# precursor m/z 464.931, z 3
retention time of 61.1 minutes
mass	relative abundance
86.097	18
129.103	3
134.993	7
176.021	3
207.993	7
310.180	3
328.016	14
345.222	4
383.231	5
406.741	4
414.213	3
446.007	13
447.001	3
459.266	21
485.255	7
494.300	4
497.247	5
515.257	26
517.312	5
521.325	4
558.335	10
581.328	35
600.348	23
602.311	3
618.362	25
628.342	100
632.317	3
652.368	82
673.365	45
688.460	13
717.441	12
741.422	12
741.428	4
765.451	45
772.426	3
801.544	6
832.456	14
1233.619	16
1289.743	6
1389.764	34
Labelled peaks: 310.18 y2; 494.30 y4; 581.33 y5; 652.37 y6; 765.45 y7; 383.23 y7++; 414.21 b3; 515.26 b4; 628.34 b5; 741.43 b6; 406.74 b7++; 129.10 y1-H2O; 497.25 b4-H2O; 600.35 a5; 459.27 precursor-NH3+++; 86.10 immonium L/I
Putative IDs: {"RQETLLASAIYK": "very high, 99%"}
Formula: C62H105N17O19
Explained intensity: 59%
Precursor neutral mass: 1391.771 Da

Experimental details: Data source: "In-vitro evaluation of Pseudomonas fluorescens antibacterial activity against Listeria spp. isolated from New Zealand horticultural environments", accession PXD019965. The specimen is from Pseudomonas fluorescens. The peptides result from digestion with trypsin. Measured on TripleTOF 6600.